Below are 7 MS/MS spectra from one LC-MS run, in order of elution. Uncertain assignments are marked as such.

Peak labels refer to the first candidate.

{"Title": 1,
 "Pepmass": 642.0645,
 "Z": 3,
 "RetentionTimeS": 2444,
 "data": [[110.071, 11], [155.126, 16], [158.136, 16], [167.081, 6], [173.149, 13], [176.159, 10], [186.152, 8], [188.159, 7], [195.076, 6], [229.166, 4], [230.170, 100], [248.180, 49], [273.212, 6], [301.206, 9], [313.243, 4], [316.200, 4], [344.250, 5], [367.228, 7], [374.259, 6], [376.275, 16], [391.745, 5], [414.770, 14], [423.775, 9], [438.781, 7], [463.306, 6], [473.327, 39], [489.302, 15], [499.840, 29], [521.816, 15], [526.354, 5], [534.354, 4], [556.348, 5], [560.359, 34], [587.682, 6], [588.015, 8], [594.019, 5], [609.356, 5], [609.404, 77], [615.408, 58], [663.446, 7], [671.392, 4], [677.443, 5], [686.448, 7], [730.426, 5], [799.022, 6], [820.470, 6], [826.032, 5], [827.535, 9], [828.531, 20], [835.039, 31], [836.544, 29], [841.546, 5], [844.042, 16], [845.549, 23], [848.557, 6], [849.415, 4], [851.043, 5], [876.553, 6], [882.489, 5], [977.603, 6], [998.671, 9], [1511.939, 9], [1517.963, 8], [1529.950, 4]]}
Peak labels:
m/z 376.275: y1+
m/z 473.327: y2+
m/z 998.671: y5+
m/z 499.840: y5++
m/z 301.206: b1+
m/z 534.354: y6-H3PO4++
m/z 828.531: b4-H3PO4+
m/z 414.770: b4-H3PO4++
m/z 677.443: b7-H3PO4++
m/z 273.212: a1+
m/z 374.259: a2+
m/z 609.404: prec-H3PO4+++
m/z 526.354: internal-PAK[+229.1629]
m/z 230.170: cleaved tag
Peptide candidates:
* [+229.1629]-ATK[+229.1629]S[+79.9663]PAK[+229.1629]PK[+229.1629] - 0.90
* [+229.1629]-AT[+79.9663]K[+229.1629]SPAK[+229.1629]PK[+229.1629] - 0.05
Molecular formula: C73[13C]16H155N16[15N]4O23P
Theoretical neutral mass: 1923.1730 Da
Precursor mass error: -0.7 ppm
Bonds covered: 4 of 8
From protein: Histone H1.5 (H1-5, P16401)

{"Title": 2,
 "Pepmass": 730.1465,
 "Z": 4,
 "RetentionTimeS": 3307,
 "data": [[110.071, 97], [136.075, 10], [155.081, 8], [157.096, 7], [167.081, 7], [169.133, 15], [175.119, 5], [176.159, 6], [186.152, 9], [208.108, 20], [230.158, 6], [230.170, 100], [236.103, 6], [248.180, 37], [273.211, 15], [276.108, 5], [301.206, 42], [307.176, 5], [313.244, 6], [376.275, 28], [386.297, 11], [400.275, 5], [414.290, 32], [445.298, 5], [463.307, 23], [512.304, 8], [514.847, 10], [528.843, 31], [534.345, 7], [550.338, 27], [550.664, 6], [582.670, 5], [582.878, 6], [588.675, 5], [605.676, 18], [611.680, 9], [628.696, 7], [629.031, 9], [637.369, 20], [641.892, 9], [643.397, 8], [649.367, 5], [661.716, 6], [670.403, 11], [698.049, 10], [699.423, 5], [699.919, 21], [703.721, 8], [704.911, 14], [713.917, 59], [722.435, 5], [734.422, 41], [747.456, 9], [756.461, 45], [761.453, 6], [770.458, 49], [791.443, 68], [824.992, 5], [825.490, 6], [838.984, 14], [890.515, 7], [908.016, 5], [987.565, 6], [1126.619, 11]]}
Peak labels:
m/z 376.275: y1+
m/z 463.307: y2+
m/z 550.338: y3+
m/z 637.369: y4+
m/z 734.422: y5+
m/z 791.443: y6+
m/z 890.515: y7+
m/z 987.565: y8+
m/z 301.206: b1+
m/z 414.290: b2+
m/z 699.423: b5+
m/z 528.843: b6++
m/z 641.892: b8++
m/z 670.403: b9++
m/z 713.917: b10++
m/z 770.458: b11++
m/z 838.984: b12++
m/z 588.675: b13+++
m/z 445.298: y2-H2O+
m/z 704.911: b10-H2O++
m/z 761.453: b11-H2O++
m/z 273.211: a1+
m/z 386.297: a2+
m/z 155.081: internal-GP
m/z 157.096: internal-VG
m/z 643.397: internal-PTSK[+229.1629]
m/z 110.071: H immonium
m/z 230.170: cleaved tag
Peptide candidates:
* [+229.1629]-ALPTSK[+229.1629]PEGSLHSS[+79.9663]PVGPSSSK[+229.1629] - 0.80
* [+229.1629]-ALPTSK[+229.1629]PEGSLHS[+79.9663]SPVGPSSSK[+229.1629] - 0.15
From protein: Zinc finger CCCH domain-containing protein 4 (ZC3H4, Q9UPT8)

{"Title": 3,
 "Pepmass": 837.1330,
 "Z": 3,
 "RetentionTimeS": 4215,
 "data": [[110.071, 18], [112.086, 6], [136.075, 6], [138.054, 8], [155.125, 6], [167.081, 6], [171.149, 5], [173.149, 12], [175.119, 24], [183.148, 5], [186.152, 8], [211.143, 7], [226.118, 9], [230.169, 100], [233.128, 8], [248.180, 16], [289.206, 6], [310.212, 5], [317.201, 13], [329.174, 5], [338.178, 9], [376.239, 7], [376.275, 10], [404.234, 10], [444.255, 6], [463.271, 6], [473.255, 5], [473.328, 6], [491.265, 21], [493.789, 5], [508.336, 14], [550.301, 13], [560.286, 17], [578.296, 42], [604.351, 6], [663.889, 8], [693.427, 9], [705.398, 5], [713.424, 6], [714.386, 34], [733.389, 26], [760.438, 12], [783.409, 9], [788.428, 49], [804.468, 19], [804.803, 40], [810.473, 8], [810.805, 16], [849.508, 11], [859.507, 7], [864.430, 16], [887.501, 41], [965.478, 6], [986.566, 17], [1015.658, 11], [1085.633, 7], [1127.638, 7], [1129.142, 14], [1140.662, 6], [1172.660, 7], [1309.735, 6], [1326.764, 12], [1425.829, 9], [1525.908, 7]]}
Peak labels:
m/z 175.119: y1+
m/z 714.386: y6+
m/z 317.201: b1+
m/z 404.234: b2+
m/z 491.265: b3+
m/z 578.296: b4+
m/z 788.428: b6+
m/z 887.501: b7+
m/z 986.566: b8+
m/z 1085.633: b9+
m/z 1172.660: b10+
m/z 783.409: y7-H3PO4+
m/z 1140.662: y8-H3PO4+
m/z 1326.764: y10-H3PO4+
m/z 663.889: y10-H3PO4++
m/z 1425.829: y11-H3PO4+
m/z 713.424: y11-H3PO4++
m/z 473.255: b3-H2O+
m/z 560.286: b4-H2O+
m/z 849.508: b13-H3PO4++
m/z 289.206: a1+
m/z 376.239: a2+
m/z 463.271: a3+
m/z 550.301: a4+
m/z 760.438: a6+
m/z 859.507: a7+
m/z 804.468: prec-H3PO4+++
m/z 183.148: internal-PL-CO
m/z 211.143: internal-PL
m/z 310.212: internal-PLV
m/z 112.086: R-NH3 immonium
m/z 230.169: cleaved tag
m/z 804.803: prec-H3PO4+++ M+1
Peptide candidates:
* [+229.1629]-SSSSPLVVVSVK[+229.1629]S[+79.9663]PNQSLR - 0.98
Molecular formula: C100[13C]8H188N27[15N]2O36P
Theoretical neutral mass: 2508.3718 Da
Precursor mass error: +2.1 ppm
Bonds covered: 11 of 18
From protein: RAD51-associated protein 1 (RAD51AP1, Q96B01)

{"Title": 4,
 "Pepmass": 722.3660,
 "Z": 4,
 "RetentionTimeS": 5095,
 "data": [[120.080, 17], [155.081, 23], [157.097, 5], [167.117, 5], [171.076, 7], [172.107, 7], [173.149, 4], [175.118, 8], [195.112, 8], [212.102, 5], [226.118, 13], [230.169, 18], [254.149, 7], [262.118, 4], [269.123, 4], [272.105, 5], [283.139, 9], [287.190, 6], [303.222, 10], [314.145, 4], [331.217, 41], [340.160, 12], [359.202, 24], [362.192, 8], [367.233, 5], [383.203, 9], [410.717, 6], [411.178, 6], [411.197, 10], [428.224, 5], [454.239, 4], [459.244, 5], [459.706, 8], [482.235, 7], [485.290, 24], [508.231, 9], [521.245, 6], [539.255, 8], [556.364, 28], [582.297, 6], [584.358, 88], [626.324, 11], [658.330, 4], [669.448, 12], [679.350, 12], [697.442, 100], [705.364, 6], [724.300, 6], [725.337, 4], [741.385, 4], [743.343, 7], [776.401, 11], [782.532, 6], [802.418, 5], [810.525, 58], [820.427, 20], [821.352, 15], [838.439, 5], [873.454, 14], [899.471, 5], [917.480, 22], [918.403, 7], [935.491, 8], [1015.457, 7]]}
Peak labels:
m/z 175.118: y1+
m/z 359.202: y3+
m/z 724.300: y6+
m/z 821.352: y7+
m/z 411.178: y7++
m/z 918.403: y8+
m/z 459.706: y8++
m/z 1015.457: y9+
m/z 508.231: y9++
m/z 331.217: b1+
m/z 485.290: b3+
m/z 584.358: b4+
m/z 697.442: b5+
m/z 810.525: b6+
m/z 428.224: y4-H3PO4+
m/z 626.324: y6-H3PO4+
m/z 362.192: y7-H3PO4++
m/z 820.427: y8-H3PO4+
m/z 410.717: y8-H3PO4++
m/z 917.480: y9-H3PO4+
m/z 459.244: y9-H3PO4++
m/z 303.222: a1+
m/z 556.364: a4+
m/z 669.448: a5+
m/z 782.532: a6+
m/z 155.081: internal-PG
m/z 157.097: internal-GV
m/z 167.117: internal-PP-CO
m/z 195.112: internal-PP
m/z 226.118: internal-PGA
m/z 254.149: internal-PGV
m/z 262.118: internal-GFG
m/z 283.139: internal-PGAG
m/z 340.160: internal-PGAGG
m/z 367.233: internal-PGVL
m/z 411.197: internal-PGAGGA
m/z 120.080: F immonium
m/z 230.169: cleaved tag
Peptide candidates:
* [+229.1629]-TPGVLLPGAGGAAGFGMTSPPPPTS[+79.9663]PSR - 0.90
Molecular formula: C122[13C]4H202N32[15N]O40PS
Theoretical neutral mass: 2885.4350 Da
Precursor mass error: -0.0 ppm
Bonds covered: 11 of 27

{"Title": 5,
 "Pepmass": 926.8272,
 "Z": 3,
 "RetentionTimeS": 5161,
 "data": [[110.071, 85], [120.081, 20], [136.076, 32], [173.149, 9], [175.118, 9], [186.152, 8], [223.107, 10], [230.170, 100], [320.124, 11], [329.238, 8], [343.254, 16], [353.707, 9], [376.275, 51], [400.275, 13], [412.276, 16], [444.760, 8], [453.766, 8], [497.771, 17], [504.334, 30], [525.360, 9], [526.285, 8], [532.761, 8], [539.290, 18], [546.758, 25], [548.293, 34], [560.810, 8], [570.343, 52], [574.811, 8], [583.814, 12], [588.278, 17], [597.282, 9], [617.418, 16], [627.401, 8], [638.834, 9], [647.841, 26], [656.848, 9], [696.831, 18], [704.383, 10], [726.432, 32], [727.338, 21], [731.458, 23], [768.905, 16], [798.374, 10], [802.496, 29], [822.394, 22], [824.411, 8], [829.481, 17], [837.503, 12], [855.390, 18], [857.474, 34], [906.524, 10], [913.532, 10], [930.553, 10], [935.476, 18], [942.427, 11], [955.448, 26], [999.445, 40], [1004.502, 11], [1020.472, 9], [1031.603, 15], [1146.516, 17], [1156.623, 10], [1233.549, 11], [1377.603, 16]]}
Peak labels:
m/z 376.275: y1+
m/z 504.334: y2+
m/z 617.418: y3+
m/z 731.458: y4+
m/z 802.496: y5+
m/z 930.553: y6+
m/z 1031.603: y7+
m/z 343.254: b1+
m/z 824.411: b5+
m/z 955.448: b6+
m/z 546.758: b7++
m/z 597.282: b8++
m/z 696.831: b10++
m/z 913.532: y6-NH3+
m/z 412.276: b2-H3PO4+
m/z 525.360: b3-H3PO4+
m/z 726.432: b5-H3PO4+
m/z 857.474: b6-H3PO4+
m/z 497.771: b7-H3PO4++
m/z 548.293: b8-H3PO4++
m/z 588.278: b8-H2O++
m/z 583.814: b9-H3PO4++
m/z 647.841: b10-H3PO4++
m/z 704.383: b11-H3PO4++
m/z 768.905: b12-H3PO4++
m/z 110.071: H immonium
m/z 230.170: cleaved tag
Peptide candidates:
* [+229.1629]-LS[+79.9663]LSNMHTAQLELTQANLQK[+229.1629] - 0.95
Molecular formula: C111[13C]8H203N30[15N]2O39PS
Theoretical neutral mass: 2777.4553 Da
Precursor mass error: +1.6 ppm
Bonds covered: 13 of 19
From protein: Pericentrin (PCNT, O95613)

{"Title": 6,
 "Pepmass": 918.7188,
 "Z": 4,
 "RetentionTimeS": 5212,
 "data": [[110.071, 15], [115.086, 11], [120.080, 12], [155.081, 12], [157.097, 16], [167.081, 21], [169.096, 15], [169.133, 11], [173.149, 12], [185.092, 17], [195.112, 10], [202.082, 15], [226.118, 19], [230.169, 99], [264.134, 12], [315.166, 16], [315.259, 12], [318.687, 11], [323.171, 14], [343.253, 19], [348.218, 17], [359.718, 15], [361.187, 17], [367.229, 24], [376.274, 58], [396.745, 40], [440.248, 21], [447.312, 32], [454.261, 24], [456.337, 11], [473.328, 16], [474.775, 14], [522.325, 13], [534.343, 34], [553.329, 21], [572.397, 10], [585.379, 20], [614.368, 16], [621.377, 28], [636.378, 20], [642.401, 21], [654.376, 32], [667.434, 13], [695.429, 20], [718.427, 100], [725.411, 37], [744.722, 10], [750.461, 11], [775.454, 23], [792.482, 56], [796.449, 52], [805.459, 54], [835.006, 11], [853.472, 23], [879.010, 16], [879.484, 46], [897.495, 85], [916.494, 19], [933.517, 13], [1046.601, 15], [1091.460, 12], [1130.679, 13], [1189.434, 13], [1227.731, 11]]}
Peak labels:
m/z 376.274: y1+
m/z 447.312: y2+
m/z 534.343: y3+
m/z 621.377: y4+
m/z 718.427: y5+
m/z 359.718: y5++
m/z 805.459: y6+
m/z 933.517: y7+
m/z 1046.601: y8+
m/z 367.229: b1+
m/z 454.261: b2+
m/z 553.329: b3+
m/z 654.376: b4+
m/z 725.411: b5+
m/z 796.449: b6+
m/z 897.495: b7+
m/z 916.494: y7-NH3+
m/z 318.687: b4-H2O++
m/z 879.484: b7-H2O+
m/z 440.248: b7-H2O++
m/z 157.097: internal-SP-CO
m/z 167.081: internal-SP-H2O
m/z 185.092: internal-SP
m/z 195.112: internal-PP
m/z 202.082: internal-SN
m/z 315.166: internal-LSN
m/z 110.071: H immonium
m/z 230.169: cleaved tag
Peptide candidates:
* [+229.1629]-HSVTAATPPPS[+79.9663]PTSGESGDLLSNLLQSPSSAK[+229.1629] - 0.55
* [+229.1629]-HSVTAATPPPSPTS[+79.9663]GESGDLLSNLLQSPSSAK[+229.1629] - 0.10
* [+229.1629]-HSVTAATPPPSPTSGES[+79.9663]GDLLSNLLQSPSSAK[+229.1629] - 0.10
* [+229.1629]-HSVTAATPPPSPTSGESGDLLS[+79.9663]NLLQSPSSAK[+229.1629] - 0.05
* anything else - 0.20

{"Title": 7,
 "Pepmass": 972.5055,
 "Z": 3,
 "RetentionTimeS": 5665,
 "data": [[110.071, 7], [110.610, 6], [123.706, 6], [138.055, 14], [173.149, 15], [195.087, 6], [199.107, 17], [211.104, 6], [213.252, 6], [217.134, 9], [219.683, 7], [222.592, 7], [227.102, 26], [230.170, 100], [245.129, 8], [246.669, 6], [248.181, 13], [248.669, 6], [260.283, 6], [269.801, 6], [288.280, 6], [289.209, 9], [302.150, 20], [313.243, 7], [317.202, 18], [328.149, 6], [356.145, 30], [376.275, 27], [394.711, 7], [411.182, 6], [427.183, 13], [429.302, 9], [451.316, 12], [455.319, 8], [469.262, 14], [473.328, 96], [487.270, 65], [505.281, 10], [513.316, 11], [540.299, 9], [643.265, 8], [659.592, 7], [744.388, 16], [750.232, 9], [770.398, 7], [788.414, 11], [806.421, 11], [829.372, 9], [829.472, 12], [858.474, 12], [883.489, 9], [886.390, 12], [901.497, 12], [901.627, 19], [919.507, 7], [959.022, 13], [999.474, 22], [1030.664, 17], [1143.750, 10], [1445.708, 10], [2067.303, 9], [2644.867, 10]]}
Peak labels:
m/z 376.275: y1+
m/z 473.328: y2+
m/z 901.627: y4+
m/z 451.316: y4++
m/z 1030.664: y5+
m/z 1143.750: y6+
m/z 959.022: y13++
m/z 317.202: b1+
m/z 829.372: b5+
m/z 886.390: b6+
m/z 999.474: b7+
m/z 455.319: y2-H2O+
m/z 487.270: b3-H3PO4+
m/z 788.414: b6-H3PO4+
m/z 901.497: b7-H3PO4+
m/z 289.209: a1+
m/z 302.150: internal-PFG
m/z 356.145: internal-PEE
m/z 427.183: internal-PEEA
m/z 230.170: cleaved tag
Peptide candidates:
* [+229.1629]-STS[+79.9663]PFGIPEEASEMLEAK[+229.1629]PK[+229.1629] - 0.90
* [+229.1629]-ST[+79.9663]SPFGIPEEASEMLEAK[+229.1629]PK[+229.1629] - 0.10
Molecular formula: C118[13C]12H211N25[15N]3O42PS
Theoretical neutral mass: 2914.5008 Da
Precursor mass error: -2.1 ppm
Bonds covered: 9 of 19
From protein: G-protein coupled receptor-associated sorting protein 2 (GPRASP2, Q96D09)

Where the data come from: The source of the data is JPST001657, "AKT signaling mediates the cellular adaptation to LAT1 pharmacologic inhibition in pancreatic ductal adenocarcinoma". Origin (species): Homo sapiens. Enzymatic digestion was performed using trypsin. The measurements were made on Q Exactive.